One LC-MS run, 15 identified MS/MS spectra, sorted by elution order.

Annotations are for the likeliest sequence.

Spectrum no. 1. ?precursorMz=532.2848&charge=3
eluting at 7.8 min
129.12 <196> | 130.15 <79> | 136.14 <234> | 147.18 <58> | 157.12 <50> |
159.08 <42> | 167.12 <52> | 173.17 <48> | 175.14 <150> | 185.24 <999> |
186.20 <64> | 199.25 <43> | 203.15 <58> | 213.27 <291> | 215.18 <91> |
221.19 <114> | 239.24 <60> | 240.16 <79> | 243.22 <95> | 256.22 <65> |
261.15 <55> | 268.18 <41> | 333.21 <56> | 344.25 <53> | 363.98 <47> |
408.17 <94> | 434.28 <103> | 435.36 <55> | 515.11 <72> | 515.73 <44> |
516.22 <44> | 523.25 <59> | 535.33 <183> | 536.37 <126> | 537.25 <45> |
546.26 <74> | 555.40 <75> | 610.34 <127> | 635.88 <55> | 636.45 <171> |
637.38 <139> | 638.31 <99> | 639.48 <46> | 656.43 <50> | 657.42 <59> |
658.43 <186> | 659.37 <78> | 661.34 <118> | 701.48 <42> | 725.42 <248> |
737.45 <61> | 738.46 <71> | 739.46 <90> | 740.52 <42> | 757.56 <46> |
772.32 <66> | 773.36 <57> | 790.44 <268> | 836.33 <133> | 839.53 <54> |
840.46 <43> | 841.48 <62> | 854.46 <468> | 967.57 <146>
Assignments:
157.12  y1-H2O
175.14  y1
215.18  y2-NH3
239.24  b2-NH3
256.22  b2
333.21  y3
434.28  y4
535.33  y5
555.40  b5
636.45  y6
656.43  b6
661.34  y13-H2O++
737.45  y7
739.46  b7-H2O or y14-H2O++
757.56  b7
Interpretation: VRPTTTTTTTTTTGR [secure, 99%]
Calculated monoisotopic mass: 1593.8322 Da
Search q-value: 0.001
Species: Apis mellifera
Precursor neutral mass: 1593.833 Da
Specificity: one end was not made by the enzyme

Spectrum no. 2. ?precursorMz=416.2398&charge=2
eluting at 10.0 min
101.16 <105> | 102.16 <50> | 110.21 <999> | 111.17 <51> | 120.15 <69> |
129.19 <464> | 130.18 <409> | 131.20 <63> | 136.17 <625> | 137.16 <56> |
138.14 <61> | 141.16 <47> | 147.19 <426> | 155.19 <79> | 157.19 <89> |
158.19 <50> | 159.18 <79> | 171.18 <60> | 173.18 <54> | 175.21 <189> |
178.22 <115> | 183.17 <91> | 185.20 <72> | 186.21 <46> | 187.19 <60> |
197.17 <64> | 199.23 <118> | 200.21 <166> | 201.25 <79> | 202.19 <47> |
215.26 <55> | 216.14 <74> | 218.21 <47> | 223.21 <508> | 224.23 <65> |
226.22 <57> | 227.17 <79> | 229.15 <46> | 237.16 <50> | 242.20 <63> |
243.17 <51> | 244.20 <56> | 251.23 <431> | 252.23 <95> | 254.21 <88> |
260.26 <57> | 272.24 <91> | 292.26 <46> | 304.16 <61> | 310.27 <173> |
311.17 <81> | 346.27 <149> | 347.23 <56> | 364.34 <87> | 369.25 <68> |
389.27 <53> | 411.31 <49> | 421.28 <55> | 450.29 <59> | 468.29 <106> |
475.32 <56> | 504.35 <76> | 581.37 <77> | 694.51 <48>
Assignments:
129.19  y1-H2O
136.17  immonium Y
147.19  y1
223.21  a2
251.23  b2
292.26  y2-H2O
310.27  y2
346.27  b3-H2O
364.34  b3
411.31  y3
421.28  b4
450.29  y4-H2O
468.29  y4
504.35  b5-H2O
581.37  y5
694.51  y6
Interpretation: HLIGTYK [secure, 99%]
Calculated monoisotopic mass: 830.4650 Da
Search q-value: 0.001
Species: Apis mellifera
Precursor neutral mass: 830.465 Da
Specificity: one end was not made by the enzyme

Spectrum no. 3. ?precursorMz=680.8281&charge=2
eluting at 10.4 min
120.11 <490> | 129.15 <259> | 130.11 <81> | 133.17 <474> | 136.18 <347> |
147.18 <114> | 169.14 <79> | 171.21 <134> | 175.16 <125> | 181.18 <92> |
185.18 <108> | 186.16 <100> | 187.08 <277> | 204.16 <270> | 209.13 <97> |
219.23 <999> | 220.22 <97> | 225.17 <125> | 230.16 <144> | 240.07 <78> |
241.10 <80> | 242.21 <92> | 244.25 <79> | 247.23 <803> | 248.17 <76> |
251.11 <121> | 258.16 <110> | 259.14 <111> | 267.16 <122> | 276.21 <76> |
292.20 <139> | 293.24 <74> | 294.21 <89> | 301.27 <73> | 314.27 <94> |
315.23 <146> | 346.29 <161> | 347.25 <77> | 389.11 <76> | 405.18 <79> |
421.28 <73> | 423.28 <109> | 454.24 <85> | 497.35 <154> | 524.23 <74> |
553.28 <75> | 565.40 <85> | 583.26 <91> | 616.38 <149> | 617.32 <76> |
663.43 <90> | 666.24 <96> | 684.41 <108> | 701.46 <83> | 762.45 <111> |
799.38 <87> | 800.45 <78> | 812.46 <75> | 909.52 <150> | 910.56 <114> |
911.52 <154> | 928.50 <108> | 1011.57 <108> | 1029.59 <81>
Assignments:
120.11  immonium F
133.17  y1
187.08  y2-NH3
204.16  y2
219.23  a2
247.23  b2
314.27  y3-H2O
315.23  y3-NH3
346.29  b3
799.38  b8
928.50  b9
1011.57  b10-H2O
1029.59  b10
Interpretation: VFVAASHSETQAN [secure, 99%]
Calculated monoisotopic mass: 1359.6419 Da
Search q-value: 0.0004
Species: Apis mellifera
Precursor neutral mass: 1359.642 Da
Specificity: one end was not made by the enzyme

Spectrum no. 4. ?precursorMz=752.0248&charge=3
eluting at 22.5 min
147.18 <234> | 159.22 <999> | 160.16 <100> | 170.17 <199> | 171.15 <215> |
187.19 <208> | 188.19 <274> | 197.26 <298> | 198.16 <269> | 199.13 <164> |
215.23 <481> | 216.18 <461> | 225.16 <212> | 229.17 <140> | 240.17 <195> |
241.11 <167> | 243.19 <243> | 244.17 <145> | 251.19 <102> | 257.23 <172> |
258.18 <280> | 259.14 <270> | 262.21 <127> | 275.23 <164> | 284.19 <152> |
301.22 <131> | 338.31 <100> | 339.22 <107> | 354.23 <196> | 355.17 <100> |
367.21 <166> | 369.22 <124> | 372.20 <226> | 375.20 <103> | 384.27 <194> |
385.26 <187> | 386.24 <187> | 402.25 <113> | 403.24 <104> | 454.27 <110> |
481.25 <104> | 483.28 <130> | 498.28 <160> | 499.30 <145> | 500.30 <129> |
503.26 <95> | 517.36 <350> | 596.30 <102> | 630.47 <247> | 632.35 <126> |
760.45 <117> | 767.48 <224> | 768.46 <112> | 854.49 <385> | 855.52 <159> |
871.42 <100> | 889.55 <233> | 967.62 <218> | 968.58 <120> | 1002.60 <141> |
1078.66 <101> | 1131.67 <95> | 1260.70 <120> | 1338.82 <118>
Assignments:
147.18  y1
159.22  immonium W
188.19  a2
257.23  y2-H2O
258.18  y2-NH3
275.23  y2
384.27  b3-H2O or y6++
402.25  b3
498.28  b4-H2O
517.36  y4
630.47  y5
767.48  y6
768.46  y6 M+1
854.49  y7
855.52  y7 M+1
967.62  y8
968.58  y8 M+1
1078.66  y9-NH3
1338.82  y11
Interpretation: QSWNTNNADQQLSHLNQQK [secure, 99%]
Calculated monoisotopic mass: 2253.0523 Da
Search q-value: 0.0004
Precursor neutral mass: 2253.053 Da
Specificity: one end was not made by the enzyme

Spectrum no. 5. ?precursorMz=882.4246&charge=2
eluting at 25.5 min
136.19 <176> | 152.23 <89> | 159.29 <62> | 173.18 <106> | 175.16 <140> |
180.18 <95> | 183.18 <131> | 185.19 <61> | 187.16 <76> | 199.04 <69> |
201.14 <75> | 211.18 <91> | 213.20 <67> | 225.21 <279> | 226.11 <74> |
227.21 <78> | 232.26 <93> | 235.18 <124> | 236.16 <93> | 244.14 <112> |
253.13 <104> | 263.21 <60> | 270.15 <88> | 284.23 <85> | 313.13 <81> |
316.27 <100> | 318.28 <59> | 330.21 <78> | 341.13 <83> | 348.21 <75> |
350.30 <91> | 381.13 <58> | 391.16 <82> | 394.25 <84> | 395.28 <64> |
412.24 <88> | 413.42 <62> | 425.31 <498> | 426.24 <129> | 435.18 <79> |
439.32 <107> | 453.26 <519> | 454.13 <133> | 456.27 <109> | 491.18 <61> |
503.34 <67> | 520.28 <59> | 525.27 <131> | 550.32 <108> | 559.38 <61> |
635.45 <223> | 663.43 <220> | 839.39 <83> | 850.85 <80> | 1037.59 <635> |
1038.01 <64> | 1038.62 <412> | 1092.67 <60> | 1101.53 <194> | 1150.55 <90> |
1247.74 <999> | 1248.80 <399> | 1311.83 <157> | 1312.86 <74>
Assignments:
136.19  immonium Y
173.18  a2
175.16  y1
183.18  b2-H2O
201.14  b2
316.27  b3
425.31  a4
435.18  b4-H2O
453.26  b4
454.13  b4 M+1
520.28  y4
550.32  b5
635.45  a6
663.43  b6
1101.53  y9
1311.83  y11
1312.86  y11 M+1
Interpretation: SLDHPIPTGYYPTM[Oxidation]R [secure, 99%]
Calculated monoisotopic mass: 1762.8349 Da
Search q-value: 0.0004
Species: Apis mellifera
Precursor neutral mass: 1762.835 Da
Specificity: one end was not made by the enzyme

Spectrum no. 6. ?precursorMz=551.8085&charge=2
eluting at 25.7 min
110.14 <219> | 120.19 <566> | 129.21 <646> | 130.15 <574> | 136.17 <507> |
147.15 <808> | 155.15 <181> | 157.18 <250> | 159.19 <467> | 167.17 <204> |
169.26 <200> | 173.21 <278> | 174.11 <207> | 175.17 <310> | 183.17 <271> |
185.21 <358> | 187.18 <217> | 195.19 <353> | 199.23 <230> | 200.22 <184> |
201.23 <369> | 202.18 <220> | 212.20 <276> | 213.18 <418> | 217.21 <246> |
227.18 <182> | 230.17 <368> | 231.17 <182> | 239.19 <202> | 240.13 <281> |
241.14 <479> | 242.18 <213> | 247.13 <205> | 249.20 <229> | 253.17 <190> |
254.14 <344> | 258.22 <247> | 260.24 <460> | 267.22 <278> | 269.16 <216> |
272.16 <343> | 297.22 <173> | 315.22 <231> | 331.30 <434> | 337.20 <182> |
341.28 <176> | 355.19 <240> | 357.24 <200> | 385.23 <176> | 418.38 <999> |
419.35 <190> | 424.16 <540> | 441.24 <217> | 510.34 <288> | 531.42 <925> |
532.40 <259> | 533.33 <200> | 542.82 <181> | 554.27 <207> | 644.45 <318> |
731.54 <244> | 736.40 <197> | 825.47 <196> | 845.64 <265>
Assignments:
129.21  y1-H2O
147.15  y1
230.17  a2
240.13  b2-H2O
241.14  b2-NH3
258.22  b2
260.24  y2
331.30  y3
355.19  b3-NH3
418.38  y4
419.35  y4 M+1
441.24  b4-H2O
531.42  y5
532.40  y5 M+1
542.82  prec-H2O++
554.27  b5-H2O
644.45  y6
731.54  y7
825.47  b8-H2O
845.64  y8
Interpretation: QENSIISALK [secure, 99%]
Calculated monoisotopic mass: 1101.6030 Da
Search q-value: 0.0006
Species: Apis mellifera
Precursor neutral mass: 1101.602 Da
Specificity: one end was not made by the enzyme

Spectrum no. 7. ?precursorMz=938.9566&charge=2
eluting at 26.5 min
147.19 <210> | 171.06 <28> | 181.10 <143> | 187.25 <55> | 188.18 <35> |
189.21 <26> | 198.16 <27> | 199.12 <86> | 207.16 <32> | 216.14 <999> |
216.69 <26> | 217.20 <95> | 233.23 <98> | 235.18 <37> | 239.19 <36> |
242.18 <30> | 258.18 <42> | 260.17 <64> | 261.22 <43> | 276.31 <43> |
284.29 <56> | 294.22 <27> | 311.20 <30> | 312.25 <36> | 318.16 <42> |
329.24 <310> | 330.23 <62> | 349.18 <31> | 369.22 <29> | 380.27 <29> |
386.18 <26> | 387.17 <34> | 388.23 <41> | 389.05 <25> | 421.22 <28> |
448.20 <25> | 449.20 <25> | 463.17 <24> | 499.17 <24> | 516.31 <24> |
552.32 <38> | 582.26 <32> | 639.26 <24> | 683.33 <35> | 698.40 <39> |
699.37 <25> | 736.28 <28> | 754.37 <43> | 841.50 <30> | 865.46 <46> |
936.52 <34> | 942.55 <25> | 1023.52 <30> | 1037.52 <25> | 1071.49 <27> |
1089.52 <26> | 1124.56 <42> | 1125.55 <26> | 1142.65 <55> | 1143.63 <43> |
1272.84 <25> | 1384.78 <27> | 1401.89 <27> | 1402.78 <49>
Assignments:
147.19  y1
198.16  b2-H2O
199.12  b2-NH3
216.14  b2
242.18  y2-H2O
260.17  y2
311.20  b3-H2O
312.25  b3-NH3
329.24  b3
448.20  a4
698.40  y6
1023.52  a10
1037.52  y9-H2O
1124.56  y10-H2O
1142.65  y10
1143.63  y10 M+1
Interpretation: SQIFSTASDNQHTVTIQ [probable, 90%]
Calculated monoisotopic mass: 1875.8963 Da
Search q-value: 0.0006
Species: Apis mellifera
Precursor neutral mass: 1875.899 Da
Specificity: one end was not made by the enzyme

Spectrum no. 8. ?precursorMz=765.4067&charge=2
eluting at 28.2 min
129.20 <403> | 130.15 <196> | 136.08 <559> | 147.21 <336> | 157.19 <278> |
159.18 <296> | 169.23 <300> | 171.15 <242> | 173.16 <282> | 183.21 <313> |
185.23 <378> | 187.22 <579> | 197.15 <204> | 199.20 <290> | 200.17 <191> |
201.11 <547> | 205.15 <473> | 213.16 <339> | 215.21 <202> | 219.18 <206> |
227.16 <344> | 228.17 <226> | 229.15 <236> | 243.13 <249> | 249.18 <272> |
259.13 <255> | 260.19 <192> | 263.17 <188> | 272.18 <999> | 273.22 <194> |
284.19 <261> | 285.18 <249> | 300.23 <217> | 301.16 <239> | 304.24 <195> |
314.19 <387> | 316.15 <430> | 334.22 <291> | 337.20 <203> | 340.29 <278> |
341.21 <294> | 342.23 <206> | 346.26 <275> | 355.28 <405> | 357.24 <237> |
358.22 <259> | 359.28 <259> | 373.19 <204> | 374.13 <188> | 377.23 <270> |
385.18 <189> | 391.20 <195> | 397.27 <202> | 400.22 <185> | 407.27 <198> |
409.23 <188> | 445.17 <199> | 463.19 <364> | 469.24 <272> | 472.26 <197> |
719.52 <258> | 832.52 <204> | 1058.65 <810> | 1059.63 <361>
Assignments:
129.20  a2
147.21  y1
157.19  b2
272.18  b3
357.24  a4
385.18  b4
472.26  b5
719.52  y6
832.52  y7
1058.65  y9
1059.63  y9 M+1
Interpretation: VGDLSPEIETQTLK [secure, 99%]
Calculated monoisotopic mass: 1528.7985 Da
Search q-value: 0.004
Species: Apis mellifera
Precursor neutral mass: 1528.799 Da
Specificity: one end was not made by the enzyme

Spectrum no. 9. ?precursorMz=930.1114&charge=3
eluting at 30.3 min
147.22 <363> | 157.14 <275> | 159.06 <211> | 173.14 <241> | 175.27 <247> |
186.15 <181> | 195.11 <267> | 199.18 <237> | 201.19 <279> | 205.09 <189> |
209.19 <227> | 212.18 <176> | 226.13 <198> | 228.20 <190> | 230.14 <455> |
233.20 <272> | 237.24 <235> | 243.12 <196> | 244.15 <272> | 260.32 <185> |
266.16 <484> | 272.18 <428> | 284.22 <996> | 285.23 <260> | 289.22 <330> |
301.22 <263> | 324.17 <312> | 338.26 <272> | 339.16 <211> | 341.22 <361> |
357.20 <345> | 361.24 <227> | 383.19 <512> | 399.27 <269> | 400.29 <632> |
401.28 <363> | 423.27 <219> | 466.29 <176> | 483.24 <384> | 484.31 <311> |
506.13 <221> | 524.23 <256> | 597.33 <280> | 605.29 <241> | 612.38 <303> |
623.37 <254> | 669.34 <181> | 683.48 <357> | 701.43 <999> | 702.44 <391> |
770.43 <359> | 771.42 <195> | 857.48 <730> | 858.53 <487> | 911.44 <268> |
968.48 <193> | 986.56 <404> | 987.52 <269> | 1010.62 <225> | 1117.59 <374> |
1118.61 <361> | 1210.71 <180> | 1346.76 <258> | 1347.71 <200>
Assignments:
147.22  y1
157.14  b2
244.15  a3
266.16  y2-H2O
272.18  b3
284.22  y2
383.19  y3
400.29  b4
466.29  y4-H2O
484.31  y4
612.38  y5
623.37  y11++
669.34  b7-H2O
683.48  y6
770.43  y7
857.48  y8
858.53  y8 M+1
968.48  y9-H2O
986.56  y9
987.52  y9 M+1
1010.62  b10
1117.59  y10
1210.71  b12
1346.76  y12
1347.71  y12 M+1
Interpretation: VGDQSSLGEHVTVMTQMESSAQTVHK picked at isotope +2 [secure, 99%]
Calculated monoisotopic mass: 2785.3011 Da
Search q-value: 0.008
Species: Apis mellifera
Precursor neutral mass: 2787.312 Da (M+2 peak)

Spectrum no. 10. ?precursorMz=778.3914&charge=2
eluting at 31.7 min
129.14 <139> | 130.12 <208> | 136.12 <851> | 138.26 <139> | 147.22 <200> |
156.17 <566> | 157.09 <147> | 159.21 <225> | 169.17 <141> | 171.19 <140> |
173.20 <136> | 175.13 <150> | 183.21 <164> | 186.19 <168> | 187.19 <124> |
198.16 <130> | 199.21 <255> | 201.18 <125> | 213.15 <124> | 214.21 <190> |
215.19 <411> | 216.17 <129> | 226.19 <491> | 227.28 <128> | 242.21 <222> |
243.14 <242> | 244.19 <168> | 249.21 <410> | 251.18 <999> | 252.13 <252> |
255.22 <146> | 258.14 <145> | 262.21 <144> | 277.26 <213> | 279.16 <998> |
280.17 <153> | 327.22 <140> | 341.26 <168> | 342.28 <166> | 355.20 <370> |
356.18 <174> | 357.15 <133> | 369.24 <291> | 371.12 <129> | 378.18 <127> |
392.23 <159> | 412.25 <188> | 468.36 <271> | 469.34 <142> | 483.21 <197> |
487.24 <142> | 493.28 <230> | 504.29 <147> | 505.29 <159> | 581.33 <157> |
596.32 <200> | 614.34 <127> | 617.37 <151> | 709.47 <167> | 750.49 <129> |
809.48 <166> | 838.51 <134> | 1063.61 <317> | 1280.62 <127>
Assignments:
136.12  immonium Y
156.17  y1
251.18  a2
255.22  y2
279.16  b2
355.20  y7++
369.24  y3
392.23  b3
468.36  y4
493.28  b4
581.33  y5
709.47  y7
838.51  y8
1063.61  y10
Interpretation: DYITPQEGALVNVH [secure, 99%]
Calculated monoisotopic mass: 1554.7678 Da
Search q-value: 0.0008
Species: Apis mellifera
Precursor neutral mass: 1554.768 Da
Specificity: one end was not made by the enzyme

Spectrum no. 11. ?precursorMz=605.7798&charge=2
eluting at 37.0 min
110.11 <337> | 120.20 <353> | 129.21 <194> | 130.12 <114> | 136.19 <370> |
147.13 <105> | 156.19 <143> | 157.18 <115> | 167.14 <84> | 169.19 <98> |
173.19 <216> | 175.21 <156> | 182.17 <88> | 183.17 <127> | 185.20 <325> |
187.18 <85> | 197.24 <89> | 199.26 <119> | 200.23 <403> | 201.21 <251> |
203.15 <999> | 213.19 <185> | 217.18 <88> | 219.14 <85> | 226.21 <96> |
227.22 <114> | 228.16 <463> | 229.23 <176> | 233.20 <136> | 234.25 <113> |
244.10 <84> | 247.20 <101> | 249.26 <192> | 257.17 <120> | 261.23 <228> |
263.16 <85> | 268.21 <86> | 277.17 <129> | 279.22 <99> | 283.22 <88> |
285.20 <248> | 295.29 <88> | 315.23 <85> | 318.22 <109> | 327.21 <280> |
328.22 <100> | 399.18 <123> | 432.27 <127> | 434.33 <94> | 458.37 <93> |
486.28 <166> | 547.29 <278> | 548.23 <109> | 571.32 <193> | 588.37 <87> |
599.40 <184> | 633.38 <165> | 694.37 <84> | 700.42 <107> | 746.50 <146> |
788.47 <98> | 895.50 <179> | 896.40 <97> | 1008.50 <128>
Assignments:
110.11  immonium H
120.20  immonium F
173.19  a2
183.17  b2-H2O
185.20  y2-H2O
203.15  y2
315.23  b3
318.22  y3
434.33  a4
599.40  b5
746.50  b6
1008.50  b8
Interpretation: ISNFHFFDPS [secure, 99%]
Calculated monoisotopic mass: 1209.5455 Da
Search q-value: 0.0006
Species: Apis mellifera
Precursor neutral mass: 1209.545 Da
Specificity: one end was not made by the enzyme

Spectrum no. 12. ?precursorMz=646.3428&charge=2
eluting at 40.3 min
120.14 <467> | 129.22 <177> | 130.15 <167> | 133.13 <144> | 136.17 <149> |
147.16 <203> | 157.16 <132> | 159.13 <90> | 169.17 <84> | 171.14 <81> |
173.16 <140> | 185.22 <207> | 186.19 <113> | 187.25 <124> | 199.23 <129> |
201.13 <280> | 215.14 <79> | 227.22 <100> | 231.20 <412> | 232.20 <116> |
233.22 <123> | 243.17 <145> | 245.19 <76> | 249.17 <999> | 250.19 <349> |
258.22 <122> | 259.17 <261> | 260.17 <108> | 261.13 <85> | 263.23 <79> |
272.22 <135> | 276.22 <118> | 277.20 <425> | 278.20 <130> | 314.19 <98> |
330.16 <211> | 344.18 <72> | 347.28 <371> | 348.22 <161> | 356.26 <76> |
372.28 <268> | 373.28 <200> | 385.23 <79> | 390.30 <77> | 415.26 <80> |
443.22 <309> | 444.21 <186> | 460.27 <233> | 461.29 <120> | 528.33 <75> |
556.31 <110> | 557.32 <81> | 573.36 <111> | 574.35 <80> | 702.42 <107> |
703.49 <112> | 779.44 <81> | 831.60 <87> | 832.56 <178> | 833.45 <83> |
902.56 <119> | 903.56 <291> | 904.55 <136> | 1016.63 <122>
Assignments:
120.14  immonium F
129.22  y1-H2O
147.16  y1
249.17  a2
258.22  y2-H2O
259.17  b2-H2O or y2-NH3
276.22  y2
277.20  b2
347.28  y3
372.28  b3-H2O
390.30  b3
443.22  b4-H2O
460.27  y4
461.29  b4
573.36  y5
702.42  y6
831.60  y7
832.56  b7
833.45  b7 M+1
902.56  y8
1016.63  b9
Interpretation: EFLAEEIIAEK [secure, 99%]
Calculated monoisotopic mass: 1290.6707 Da
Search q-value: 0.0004
Species: Apis mellifera
Precursor neutral mass: 1290.671 Da
Specificity: one end was not made by the enzyme

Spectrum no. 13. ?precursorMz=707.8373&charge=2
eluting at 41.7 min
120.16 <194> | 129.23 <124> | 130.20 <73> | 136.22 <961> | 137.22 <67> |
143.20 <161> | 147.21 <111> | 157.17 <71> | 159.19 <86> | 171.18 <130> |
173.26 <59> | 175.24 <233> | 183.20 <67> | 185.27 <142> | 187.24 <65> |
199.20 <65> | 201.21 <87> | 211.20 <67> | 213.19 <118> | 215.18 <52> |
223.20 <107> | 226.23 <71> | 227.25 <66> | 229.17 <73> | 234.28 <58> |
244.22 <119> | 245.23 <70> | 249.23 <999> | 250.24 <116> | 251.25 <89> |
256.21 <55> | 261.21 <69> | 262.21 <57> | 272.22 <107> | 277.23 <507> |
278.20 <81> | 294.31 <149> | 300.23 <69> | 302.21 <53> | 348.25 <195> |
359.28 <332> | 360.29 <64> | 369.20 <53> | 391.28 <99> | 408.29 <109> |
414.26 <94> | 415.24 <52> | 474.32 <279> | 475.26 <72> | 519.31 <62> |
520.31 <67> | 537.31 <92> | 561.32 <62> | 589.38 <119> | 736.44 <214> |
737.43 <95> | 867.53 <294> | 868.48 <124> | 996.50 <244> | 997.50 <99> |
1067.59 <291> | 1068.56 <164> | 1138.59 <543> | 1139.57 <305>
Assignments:
120.16  immonium F
157.17  y1-H2O
175.24  y1
249.23  a2
277.23  b2
348.25  b3
359.28  y3
360.29  y3 M+1
391.28  a4
474.32  y4
475.26  y4 M+1
520.31  a5
589.38  y5
736.44  y6
737.43  y6 M+1
867.53  y7
868.48  y7 M+1
996.50  y8
997.50  y8 M+1
1067.59  y9
1068.56  y9 M+1
1138.59  y10
1139.57  y10 M+1
Interpretation: YLAAEMFDDAIR [secure, 99%]
Calculated monoisotopic mass: 1413.6599 Da
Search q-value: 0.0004
Species: Apis mellifera
Precursor neutral mass: 1413.660 Da
Specificity: one end was not made by the enzyme

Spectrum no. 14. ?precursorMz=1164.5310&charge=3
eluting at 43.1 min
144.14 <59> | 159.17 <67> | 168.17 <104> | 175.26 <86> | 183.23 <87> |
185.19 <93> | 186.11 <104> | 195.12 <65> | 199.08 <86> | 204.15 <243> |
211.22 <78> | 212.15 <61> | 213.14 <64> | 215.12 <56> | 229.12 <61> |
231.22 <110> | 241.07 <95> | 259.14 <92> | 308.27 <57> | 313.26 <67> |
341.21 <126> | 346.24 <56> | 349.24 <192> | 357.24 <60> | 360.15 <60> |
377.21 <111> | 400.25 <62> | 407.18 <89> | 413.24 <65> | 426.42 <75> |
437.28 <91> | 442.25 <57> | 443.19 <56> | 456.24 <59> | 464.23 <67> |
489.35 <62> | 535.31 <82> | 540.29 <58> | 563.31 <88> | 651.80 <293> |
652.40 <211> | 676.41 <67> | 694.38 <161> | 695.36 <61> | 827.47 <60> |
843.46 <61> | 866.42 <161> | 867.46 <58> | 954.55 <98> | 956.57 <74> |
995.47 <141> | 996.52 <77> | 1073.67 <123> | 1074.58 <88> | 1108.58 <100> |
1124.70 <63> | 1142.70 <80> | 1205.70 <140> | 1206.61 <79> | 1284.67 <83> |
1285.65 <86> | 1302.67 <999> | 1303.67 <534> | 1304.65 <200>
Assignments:
175.26  y1
313.26  a4
341.21  b4
349.24  y3
426.42  a5
464.23  y4
651.80  y12++
676.41  y6-H2O
694.38  y6
695.36  y6 M+1
827.47  b8
866.42  y8
867.46  y8 M+1
956.57  b9
995.47  y9
996.52  y9 M+1
1108.58  y10
1124.70  b11-H2O
1142.70  b11
1205.70  y11
1206.61  y11 M+1
1284.67  y12-H2O
1285.65  y12-NH3
1302.67  y12
1303.67  y12 M+1
Interpretation: LGLGIDEEESVSEEQTTEEIPPLEGDTEDSSR picked at isotope +1 [probable, 90%]
Calculated monoisotopic mass: 3489.5642 Da
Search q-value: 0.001
Species: Apis mellifera
Precursor neutral mass: 3490.571 Da (M+1 peak)

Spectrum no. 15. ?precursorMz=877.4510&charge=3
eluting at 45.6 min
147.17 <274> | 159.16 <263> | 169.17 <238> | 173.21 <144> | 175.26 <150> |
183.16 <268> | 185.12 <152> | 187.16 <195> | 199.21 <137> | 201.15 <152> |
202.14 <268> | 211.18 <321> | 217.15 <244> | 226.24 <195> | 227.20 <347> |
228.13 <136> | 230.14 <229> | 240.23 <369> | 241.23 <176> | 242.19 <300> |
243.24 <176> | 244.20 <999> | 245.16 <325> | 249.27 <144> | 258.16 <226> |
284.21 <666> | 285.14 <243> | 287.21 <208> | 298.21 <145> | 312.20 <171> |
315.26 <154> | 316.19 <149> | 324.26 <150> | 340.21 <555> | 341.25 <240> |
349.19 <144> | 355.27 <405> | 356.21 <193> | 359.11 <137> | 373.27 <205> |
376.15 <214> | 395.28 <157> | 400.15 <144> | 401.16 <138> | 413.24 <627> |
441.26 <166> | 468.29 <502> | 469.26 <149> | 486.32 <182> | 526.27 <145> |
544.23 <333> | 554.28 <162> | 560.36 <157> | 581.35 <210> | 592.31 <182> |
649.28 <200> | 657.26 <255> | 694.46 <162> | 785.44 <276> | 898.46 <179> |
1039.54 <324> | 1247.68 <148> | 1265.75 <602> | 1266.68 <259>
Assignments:
147.17  y1
169.17  b2
187.16  y3++
226.24  y2-H2O
227.20  y2-NH3
244.20  y2
284.21  b3
355.27  y3-H2O
373.27  y3
395.28  b4-H2O
413.24  b4
486.32  y4
526.27  b5-H2O
544.23  b5
657.26  b6
785.44  b7
898.46  b8
1039.54  y9
1247.68  y11-H2O
1265.75  y11
1266.68  y11 M+1
Interpretation: PADEMLQLPLEKPEPNDNLIEPK [secure, 99%]
Calculated monoisotopic mass: 2629.3309 Da
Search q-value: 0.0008
Species: Apis mellifera
Precursor neutral mass: 2629.331 Da

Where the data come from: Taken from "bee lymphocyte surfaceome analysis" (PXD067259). organism=Apis mellifera. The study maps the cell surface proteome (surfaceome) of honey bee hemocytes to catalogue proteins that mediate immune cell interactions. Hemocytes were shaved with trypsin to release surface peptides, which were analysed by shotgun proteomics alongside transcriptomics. Sample details: material: hemocytes; extract: cell-surface tryptic shaving peptides. Proteolysis was carried out with trypsin. The spectra come from Orbitrap Exploris 240, and fragmentation was by HCD. Expect fragment mass errors of up to 0.5 m/z.